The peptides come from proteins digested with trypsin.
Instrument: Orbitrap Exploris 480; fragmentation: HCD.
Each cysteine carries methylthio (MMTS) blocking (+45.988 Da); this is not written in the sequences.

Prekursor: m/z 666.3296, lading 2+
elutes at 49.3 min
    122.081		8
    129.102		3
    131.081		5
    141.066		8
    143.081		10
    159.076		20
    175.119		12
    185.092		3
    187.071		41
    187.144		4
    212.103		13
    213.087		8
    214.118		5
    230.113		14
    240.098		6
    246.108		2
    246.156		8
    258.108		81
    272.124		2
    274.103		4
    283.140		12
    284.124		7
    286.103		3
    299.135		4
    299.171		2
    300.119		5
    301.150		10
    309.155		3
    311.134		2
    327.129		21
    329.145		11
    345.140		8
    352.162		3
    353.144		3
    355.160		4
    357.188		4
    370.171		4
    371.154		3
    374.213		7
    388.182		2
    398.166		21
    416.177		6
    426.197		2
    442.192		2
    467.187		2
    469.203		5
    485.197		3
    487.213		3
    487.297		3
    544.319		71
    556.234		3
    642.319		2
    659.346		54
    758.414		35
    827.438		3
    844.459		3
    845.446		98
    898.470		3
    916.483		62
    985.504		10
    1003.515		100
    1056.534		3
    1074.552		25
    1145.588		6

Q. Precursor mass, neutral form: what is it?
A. 1330.645 Da = 2 × (m/z − 1.00728).

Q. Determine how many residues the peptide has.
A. Length: 14 residues.

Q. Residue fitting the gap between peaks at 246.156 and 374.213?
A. The gap is 128.057, which matches glutamine (Q), residue mass 128.059.

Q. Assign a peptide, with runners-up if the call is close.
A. ADAASASVDGLQAR (prob. 0.99)

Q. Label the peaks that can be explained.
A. 143.081: internal AA | 159.076: a2 | 175.119: y1 | 187.071: b2 | 230.113: a3 | 240.098: b3-H2O | 246.108: internal SAS | 246.156: y2 | 258.108: b3 | 272.124: internal VDG | 299.171: internal GLQ | 301.150: a4 | 311.134: b4-H2O | 329.145: b4 | 345.140: internal DAAS | 357.188: y3-NH3 | 374.213: y3 | 388.182: a5 | 398.166: b5-H2O | 416.177: b5 | 469.203: b6-H2O | 487.213: b6 | 487.297: y4 | 544.319: y5 | 556.234: b7-H2O | 642.319: y6-NH3 | 659.346: y6 | 758.414: y7 | 827.438: y8-H2O | 845.446: y8 | 898.470: y9-H2O | 916.483: y9 | 985.504: y10-H2O | 1003.515: y10 | 1056.534: y11-H2O | 1074.552: y11 | 1145.588: y12

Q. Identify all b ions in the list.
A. b2, b3, b4, b5 and b6.

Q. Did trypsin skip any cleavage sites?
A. Zero.

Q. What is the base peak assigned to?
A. Identity of m/z 1003.515: y10 - the last 10 residues (SASVDGLQAR), charge 1+.